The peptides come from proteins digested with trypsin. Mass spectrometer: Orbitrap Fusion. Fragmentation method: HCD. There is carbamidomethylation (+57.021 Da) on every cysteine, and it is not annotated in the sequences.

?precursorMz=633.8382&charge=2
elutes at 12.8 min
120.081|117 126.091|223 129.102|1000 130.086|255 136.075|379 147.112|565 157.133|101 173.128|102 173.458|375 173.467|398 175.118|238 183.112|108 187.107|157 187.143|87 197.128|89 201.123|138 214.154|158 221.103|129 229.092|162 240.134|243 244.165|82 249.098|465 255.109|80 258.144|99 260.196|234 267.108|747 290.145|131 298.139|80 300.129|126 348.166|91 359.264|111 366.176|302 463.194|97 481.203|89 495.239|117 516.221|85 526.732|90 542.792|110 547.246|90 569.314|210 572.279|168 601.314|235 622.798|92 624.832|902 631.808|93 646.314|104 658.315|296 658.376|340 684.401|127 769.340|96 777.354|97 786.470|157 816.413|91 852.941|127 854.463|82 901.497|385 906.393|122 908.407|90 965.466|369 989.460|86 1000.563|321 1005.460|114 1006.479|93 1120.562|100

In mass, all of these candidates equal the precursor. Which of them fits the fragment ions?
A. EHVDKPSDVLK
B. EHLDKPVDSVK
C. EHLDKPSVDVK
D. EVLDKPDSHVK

The answer is EHVDKPSDVLK, option A. b and y ions matched to peaks: 13 for A, 5 for B, 5 for C and 3 for D.

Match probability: 99%
Fragment assignments:
147.112  y1
260.196  y2
359.264  y3
658.376  y6
786.470  y7
901.497  y8
1000.563  y9
569.314  y10++
267.108  b2
366.176  b3
481.203  b4
908.407  b8
1120.562  b10
129.102  y1-H2O
130.086  y1-NH3
249.098  b2-H2O
348.166  b3-H2O
463.194  b4-H2O
989.460  b9-H2O
495.239  b9-H2O++
624.832  prec-H2O++